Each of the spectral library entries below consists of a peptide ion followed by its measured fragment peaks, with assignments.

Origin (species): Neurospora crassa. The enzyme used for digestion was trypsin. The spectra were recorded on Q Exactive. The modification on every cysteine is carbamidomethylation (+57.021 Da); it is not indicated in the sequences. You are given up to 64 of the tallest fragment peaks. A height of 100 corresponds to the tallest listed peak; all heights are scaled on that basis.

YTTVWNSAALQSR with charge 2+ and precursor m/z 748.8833
101.07 (18) = imm. Q
110.07 (12)
120.08 (13)
129.10 (37)
130.09 (10)
133.04 (17)
136.08 (100) = imm. Y
143.12 (12)
145.10 (30)
147.11 (27)
159.09 (10) = imm. W
171.11 (12)
173.09 (15)
175.12 (15) = y1
187.11 (16)
198.09 (6)
207.11 (7)
213.09 (12)
215.14 (12)
216.10 (15)
226.15 (6)
229.12 (11)
244.16 (25)
246.18 (13)
247.11 (10) = b2-H2O
258.11 (8)
260.20 (8)
265.12 (14) = b2
282.18 (6)
286.18 (6)
293.11 (7)
296.11 (6)
311.14 (18)
326.17 (15)
328.22 (7)
329.14 (18)
348.16 (9) = b3-H2O
357.21 (7)
358.16 (12)
373.12 (13)
390.21 (6) = y3
395.19 (7)
430.19 (8)
442.23 (9)
450.27 (8)
458.21 (6)
486.20 (9)
525.27 (9)
533.29 (9)
543.27 (7)
559.32 (35)
563.36 (8)
571.34 (19)
696.38 (32)
722.36 (6)
731.37 (17)
732.39 (11) = y7
830.44 (10)
846.44 (9) = y8
894.46 (20)
949.47 (7)
995.51 (11)
1032.52 (16) = y9
1036.49 (15)
Confidence: 90%

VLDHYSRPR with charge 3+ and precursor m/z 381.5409
102.06 (6)
110.07 (100) = imm. H
112.09 (11) = imm. R-NH3
115.09 (10)
116.07 (4)
120.08 (8)
129.10 (43)
130.09 (10)
136.07 (14) = imm. Y
136.09 (3)
141.07 (3)
141.10 (4)
147.11 (8)
155.08 (3)
156.08 (3)
157.11 (6) = y1-H2O
158.09 (4) = y1-NH3
166.06 (8)
169.10 (7)
175.12 (30) = y1
183.11 (4)
185.16 (32) = a2
186.12 (3)
195.09 (3)
199.18 (3)
201.12 (4)
218.15 (7)
225.10 (12) = internal DH-CO
235.08 (7)
235.12 (8)
236.07 (7)
237.13 (6)
253.09 (34) = internal DH
255.15 (6) = y2-NH3
272.17 (16) = y2
272.48 (3) = y6^3+
273.13 (9) = internal HY-CO
301.13 (7) = internal HY
308.70 (4)
339.69 (11) = y5^2+
348.17 (3)
364.17 (3)
366.18 (8) = internal LDH
378.20 (3)
399.70 (26) = y6-NH3^2+
408.22 (85) = y6^2+
418.26 (3)
448.21 (3)
456.72 (8) = y7-H2O^2+
457.22 (12) = y7-NH3^2+
465.73 (36) = y7^2+
498.28 (17) = y4-NH3
499.27 (4)
506.28 (3)
513.27 (9) = y8-H2O^2+
515.30 (12) = y4
522.27 (31) = y8^2+
528.29 (14)
558.38 (3)
618.33 (7)
636.34 (3)
659.32 (10)
661.34 (26) = y5-NH3
678.37 (17) = y5
Confidence: 99%

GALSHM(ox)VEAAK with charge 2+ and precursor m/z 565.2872
101.07 (32) = a2
110.07 (57) = imm. H
115.09 (10)
116.07 (9)
120.08 (26)
129.07 (10) = b2
129.10 (100) = y1-H2O
130.09 (66) = y1-NH3
136.07 (31)
147.11 (93) = y1
158.09 (26)
173.13 (16)
175.12 (99)
183.11 (9)
185.16 (24)
187.11 (69)
190.10 (9)
193.10 (28)
199.11 (26)
201.12 (26) = y2-NH3
215.10 (30)
218.15 (31) = y2
221.13 (8)
225.10 (34)
227.10 (21)
242.15 (59) = b3
254.15 (20)
289.19 (32) = y3
294.18 (20)
305.16 (30)
306.16 (36)
343.20 (8)
356.14 (9)
369.20 (34)
412.72 (27) = y8-CH4SO^2+
418.23 (19) = y4
438.25 (17) = a5
444.72 (15) = y8^2+
449.23 (20)
458.72 (25)
462.23 (20)
466.24 (17) = b5
469.26 (17)
517.30 (25) = y5
533.29 (21) = p-CH4SO^2+
547.32 (15)
549.27 (9)
561.30 (16)
600.33 (48) = y6-CH4SO
648.34 (9) = b7-CH4SO
649.32 (32)
664.33 (43) = y6
690.34 (31)
711.31 (9)
712.32 (30)
737.40 (30) = y7-CH4SO
801.40 (9) = y7
811.40 (13)
819.40 (48)
824.42 (37) = y8-CH4SO
848.42 (10) = b9-CH4SO
888.42 (22) = y8
912.43 (9) = b9
916.44 (30)
Confidence: 99%

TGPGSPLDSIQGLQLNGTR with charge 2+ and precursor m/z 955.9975
101.07 (12) = imm. Q
110.07 (24)
115.09 (11)
120.08 (42)
127.09 (16) = internal GP-CO
129.10 (29)
132.08 (10)
136.08 (25)
147.11 (20)
155.08 (44) = internal GP
172.11 (22)
173.13 (10)
175.12 (40) = y1
183.15 (24) = internal PL-CO
184.07 (13)
211.14 (18) = internal PL
212.10 (22) = internal GPG
214.12 (11)
219.15 (12)
224.10 (41) = internal PGS-H2O
228.13 (26) = a3
238.12 (12) = b3-H2O
242.11 (37) = internal PGS
242.15 (11) = internal IQ
243.11 (10)
254.11 (12)
280.17 (10)
281.12 (11)
288.20 (25)
295.14 (16) = b4-H2O
299.14 (12) = internal GPGS
308.12 (22)
326.17 (40) = internal PLD
333.19 (26) = y3
355.16 (10)
364.16 (37)
382.17 (33) = b5-H2O
395.19 (19)
400.18 (21) = b5
413.20 (26) = internal SPLD
426.16 (11)
447.23 (34) = y4
508.28 (10)
560.32 (31) = y5
567.28 (16) = internal PGSPLD
671.34 (12)
688.37 (37) = y6
801.45 (16) = y7
858.48 (100) = y8
877.46 (14)
935.46 (12)
969.51 (19) = y9-NH3
986.53 (85) = y9
988.53 (10)
1015.50 (10)
1064.50 (14)
1099.62 (31) = y10
1186.65 (72) = y11
1188.64 (10)
1301.68 (52) = y12
1414.78 (18)
1415.74 (13)
1511.82 (83) = y14
1513.79 (13)
Confidence: 99%

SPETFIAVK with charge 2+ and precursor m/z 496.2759
101.07 (25)
102.06 (21) = imm. E
104.05 (12)
110.07 (47)
115.09 (7)
119.05 (7)
120.08 (86) = imm. F
129.07 (7)
129.10 (100) = y1-H2O
130.09 (80) = y1-NH3
136.08 (90)
141.10 (17)
143.12 (25)
147.11 (99) = y1
157.10 (71) = a2
157.13 (24)
158.09 (17)
159.09 (13)
173.13 (18)
175.12 (76)
181.06 (7)
183.11 (18)
185.09 (51) = b2
187.14 (64)
190.10 (15)
199.11 (26)
200.14 (43)
201.12 (21)
213.09 (12)
215.14 (11)
216.10 (15)
221.13 (37)
227.10 (35)
228.13 (13)
230.15 (13)
233.16 (37)
234.15 (22)
240.13 (7)
246.18 (35) = y2
248.16 (53)
249.12 (42)
254.15 (7)
261.16 (18)
263.10 (7)
294.18 (15)
305.16 (32)
317.22 (34) = y3
328.15 (15) = internal PET
360.15 (21) = internal ETF-H2O
362.21 (7) = internal TFI
378.17 (7) = internal ETF
421.26 (32)
430.30 (15) = y4
433.24 (15) = internal TFIA
443.75 (12) = y8-H2O^2+
452.76 (18) = y8^2+
473.24 (7)
536.28 (35)
575.35 (7)
649.36 (14)
678.42 (31) = y6
750.40 (15)
765.40 (12)
807.46 (31) = y7
Confidence: 99%